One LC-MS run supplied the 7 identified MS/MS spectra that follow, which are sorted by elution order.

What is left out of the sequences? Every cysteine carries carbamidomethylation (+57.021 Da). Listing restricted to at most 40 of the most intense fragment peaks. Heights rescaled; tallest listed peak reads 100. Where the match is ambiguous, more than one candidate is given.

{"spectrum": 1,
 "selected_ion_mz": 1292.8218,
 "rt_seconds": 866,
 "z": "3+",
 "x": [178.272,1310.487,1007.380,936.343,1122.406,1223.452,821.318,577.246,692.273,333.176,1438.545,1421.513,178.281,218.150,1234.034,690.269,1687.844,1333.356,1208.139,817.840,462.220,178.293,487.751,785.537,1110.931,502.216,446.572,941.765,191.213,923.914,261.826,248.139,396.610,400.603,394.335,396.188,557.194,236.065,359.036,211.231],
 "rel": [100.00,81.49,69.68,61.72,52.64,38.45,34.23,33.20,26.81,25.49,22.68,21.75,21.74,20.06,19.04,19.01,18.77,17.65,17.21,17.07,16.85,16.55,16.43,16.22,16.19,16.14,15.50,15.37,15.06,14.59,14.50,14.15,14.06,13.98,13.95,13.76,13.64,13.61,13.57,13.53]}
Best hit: GNGESDETTTDNNNSGNSNSNSNQQSTDADEDDEDAK
Certainty: very likely
Fragment assignments:
1310.49  y12
1007.38  y9
936.34  y8
1122.41  y10
1223.45  y11
821.32  y7
577.25  y5
692.27  y6
333.18  y3
1438.55  y13
1421.51  y13-NH3
218.15  y2
462.22  y4

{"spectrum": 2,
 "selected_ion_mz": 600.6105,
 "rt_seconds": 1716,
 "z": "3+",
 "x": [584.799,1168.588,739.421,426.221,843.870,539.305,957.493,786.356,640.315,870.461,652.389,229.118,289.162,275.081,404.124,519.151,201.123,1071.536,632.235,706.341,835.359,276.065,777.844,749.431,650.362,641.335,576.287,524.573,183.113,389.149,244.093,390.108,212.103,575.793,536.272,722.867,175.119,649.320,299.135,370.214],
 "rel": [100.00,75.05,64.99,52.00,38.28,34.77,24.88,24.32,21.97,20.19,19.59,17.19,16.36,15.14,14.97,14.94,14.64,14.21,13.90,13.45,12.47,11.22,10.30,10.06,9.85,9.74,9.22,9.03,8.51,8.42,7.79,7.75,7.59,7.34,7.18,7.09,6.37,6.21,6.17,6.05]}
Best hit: IDCNEPNSMSLIHNR
Certainty: near certain
Fragment assignments:
584.80  y10^2+
1168.59  y10
739.42  y6
426.22  y3
843.87  y14^2+
539.31  y4
957.49  y8
786.36  y13^2+
640.32  y11-H2O^2+
870.46  y7
652.39  y5
229.12  b2
289.16  y2
275.08  internal CN
404.12  internal CNE
519.15  internal DCNE
201.12  a2
1071.54  y9
632.24  b5
706.34  y12^2+
835.36  y14-NH3^2+
276.07  internal DC
777.84  y13-NH3^2+
576.29  y10-NH3^2+
524.57  y13^3+
389.15  b3
244.09  internal NE
390.11  internal DCN
212.10  internal PN
575.79  y10-H2O^2+
536.27  y9^2+
175.12  y1
649.32  y11^2+
299.14  internal PNS
370.21  y6^2+

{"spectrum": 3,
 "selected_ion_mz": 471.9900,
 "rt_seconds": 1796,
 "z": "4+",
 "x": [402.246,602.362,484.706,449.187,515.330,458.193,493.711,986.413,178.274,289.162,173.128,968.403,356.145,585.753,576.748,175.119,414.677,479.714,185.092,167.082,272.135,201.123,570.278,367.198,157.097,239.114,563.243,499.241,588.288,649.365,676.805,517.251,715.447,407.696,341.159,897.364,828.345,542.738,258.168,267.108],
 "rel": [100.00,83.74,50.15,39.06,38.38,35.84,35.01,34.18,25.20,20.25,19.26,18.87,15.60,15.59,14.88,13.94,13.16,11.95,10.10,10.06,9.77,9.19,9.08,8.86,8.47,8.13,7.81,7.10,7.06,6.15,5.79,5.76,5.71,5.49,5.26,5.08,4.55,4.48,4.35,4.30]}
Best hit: THFHSAM[+15.9949]SAPSLSLLNR
Certainty: near certain
Fragment assignments:
402.25  y3
602.36  y5
484.71  b9-H2O^2+
449.19  b8-H2O^2+
515.33  y4
458.19  b8^2+
493.71  b9^2+
986.41  b9
289.16  y2
173.13  internal SL-CO
968.40  b9-H2O
585.75  b11^2+
576.75  b11-H2O^2+
175.12  y1
414.68  b7^2+
185.09  internal PS
167.08  internal PS-H2O
272.14  y2-NH3
201.12  internal SL
157.10  internal PS-CO
239.11  b2
676.81  b13-H2O^2+
715.45  y6
341.16  b6^2+
897.36  b8-H2O
828.35  b7
258.17  y4^2+

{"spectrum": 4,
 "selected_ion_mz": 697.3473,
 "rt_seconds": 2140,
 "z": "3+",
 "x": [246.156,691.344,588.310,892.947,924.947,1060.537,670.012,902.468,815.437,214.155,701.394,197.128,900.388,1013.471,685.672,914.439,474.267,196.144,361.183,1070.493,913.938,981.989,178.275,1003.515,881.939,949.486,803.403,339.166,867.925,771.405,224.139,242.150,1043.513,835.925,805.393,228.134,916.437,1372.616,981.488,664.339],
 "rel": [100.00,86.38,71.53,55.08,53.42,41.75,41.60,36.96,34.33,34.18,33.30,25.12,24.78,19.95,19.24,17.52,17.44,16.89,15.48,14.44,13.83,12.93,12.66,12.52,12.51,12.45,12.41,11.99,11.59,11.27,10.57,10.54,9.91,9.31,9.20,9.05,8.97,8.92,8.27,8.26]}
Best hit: QLNEM[+15.9949]RELGTSNLNLDAR
Certainty: near certain
Fragment assignments:
246.16  y2
691.34  parent-H2O^3+
588.31  y5
892.95  y16-CH4SO^2+
924.95  y16^2+
1060.54  y10
902.47  y8
815.44  y7
214.16  a2
701.39  y6
900.39  b7-NH3
1013.47  b8-NH3
914.44  b16-H2O^2+ isotope
474.27  y4
361.18  y3
1070.49  b9-NH3
913.94  b16-H2O^2+
981.99  y17^2+ isotope
1003.52  y9
949.49  y17-CH4SO^2+
803.40  y14^2+
339.17  b3-NH3
867.93  y15^2+
771.41  y14-CH4SO^2+
224.14  b2-H2O
242.15  b2
1043.51  y10-NH3
835.93  y15-CH4SO^2+
228.13  internal LN
916.44  y16-NH3^2+
1372.62  b12-NH3
981.49  y17^2+

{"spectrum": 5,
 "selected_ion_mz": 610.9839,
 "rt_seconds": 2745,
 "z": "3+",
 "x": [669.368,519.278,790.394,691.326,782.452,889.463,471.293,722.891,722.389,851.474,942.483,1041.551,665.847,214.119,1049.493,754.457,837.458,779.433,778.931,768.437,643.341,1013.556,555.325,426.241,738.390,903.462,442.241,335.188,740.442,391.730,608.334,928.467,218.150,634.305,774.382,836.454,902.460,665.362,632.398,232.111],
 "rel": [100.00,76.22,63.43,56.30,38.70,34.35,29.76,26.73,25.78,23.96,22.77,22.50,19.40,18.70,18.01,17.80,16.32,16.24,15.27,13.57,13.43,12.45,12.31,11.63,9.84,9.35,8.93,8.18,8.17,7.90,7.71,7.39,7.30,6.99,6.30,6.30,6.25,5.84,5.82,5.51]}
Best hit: LRGDINICVVGDPSTSK
Certainty: near certain
Fragment assignments:
669.37  b6
519.28  y5
790.39  y8
691.33  y7
782.45  b7
889.46  y9
942.48  b8
1041.55  b9
1049.49  y10
754.46  a7
1013.56  a9
555.33  b5
442.24  b4
391.73  b7^2+
634.31  y6

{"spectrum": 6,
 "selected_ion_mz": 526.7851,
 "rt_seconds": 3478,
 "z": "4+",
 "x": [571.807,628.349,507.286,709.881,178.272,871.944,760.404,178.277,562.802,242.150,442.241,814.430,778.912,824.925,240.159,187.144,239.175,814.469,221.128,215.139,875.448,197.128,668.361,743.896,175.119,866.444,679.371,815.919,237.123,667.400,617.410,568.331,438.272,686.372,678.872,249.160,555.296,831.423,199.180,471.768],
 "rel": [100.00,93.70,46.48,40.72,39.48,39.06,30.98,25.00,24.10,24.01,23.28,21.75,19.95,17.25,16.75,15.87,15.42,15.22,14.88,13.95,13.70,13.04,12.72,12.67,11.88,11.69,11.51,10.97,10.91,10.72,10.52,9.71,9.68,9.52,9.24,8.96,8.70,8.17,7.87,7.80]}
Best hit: AGLLTETYLEAQFVRQHK
Certainty: near certain
Fragment assignments:
571.81  y9^2+
628.35  y10^2+
507.29  y8^2+
709.88  y11^2+
760.40  y12^2+
562.80  y9-H2O^2+
242.15  b3
824.93  y13^2+
187.14  internal LT-CO
814.47  y6
215.14  internal LT
875.45  y14^2+
197.13  internal LT-H2O
668.36  b7-H2O
866.44  y14-H2O^2+
815.92  y13-H2O^2+
667.40  y5
568.33  y4
438.27  b5-H2O
686.37  b7
831.42  b8-H2O
471.77  y7^2+

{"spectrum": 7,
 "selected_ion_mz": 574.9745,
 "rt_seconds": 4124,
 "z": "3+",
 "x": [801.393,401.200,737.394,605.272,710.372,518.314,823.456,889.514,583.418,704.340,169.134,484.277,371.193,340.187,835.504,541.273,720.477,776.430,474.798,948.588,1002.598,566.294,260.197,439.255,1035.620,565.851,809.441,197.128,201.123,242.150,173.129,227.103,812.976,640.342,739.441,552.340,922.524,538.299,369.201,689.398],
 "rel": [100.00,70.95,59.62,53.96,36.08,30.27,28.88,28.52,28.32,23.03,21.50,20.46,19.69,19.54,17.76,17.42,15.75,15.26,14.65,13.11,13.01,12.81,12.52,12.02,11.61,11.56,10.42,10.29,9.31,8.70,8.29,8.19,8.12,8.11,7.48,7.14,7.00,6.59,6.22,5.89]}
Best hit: LQEIPELVPVGEM[+15.9949]PR
Certainty: near certain
Fragment assignments:
801.39  y7
401.20  y7^2+
737.39  y7-CH4SO
605.27  y5
710.37  b6
823.46  b7
704.34  y6
169.13  internal VP-CO
484.28  b4
371.19  b3
340.19  internal EIP
541.27  y5-CH4SO
439.26  internal PELV
197.13  internal VP
242.15  b2
227.10  internal PE
640.34  y6-CH4SO
922.52  b8
369.20  y7-CH4SO^2+

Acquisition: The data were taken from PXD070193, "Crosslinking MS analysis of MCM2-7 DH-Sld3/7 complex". Sample from Saccharomyces cerevisiae. Crosslinking mass spectrometry was used to check the 3D organisation of the phosphorylated MCM2-7 double hexamer bound to Sld3-Sld7, especially the flexible Sld3/7 regions, in support of cryo-EM models. A single BS3-crosslinked preparation was digested and fractionated by size exclusion chromatography, and each fraction was analysed by LC-MS/MS, with some fractions injected twice. The sample: run type: fraction series; material: purified MCM2-7 double hexamer-Sld3/Sld7 protein complex; treatment: BS3 crosslinking; dose: 5 mM BS3; extract: tryptic peptides, size exclusion enriched crosslinked peptides; fraction: SEC fraction 9. Proteins were proteolysed with trypsin. Mass spectrometer used: Orbitrap Fusion Lumos.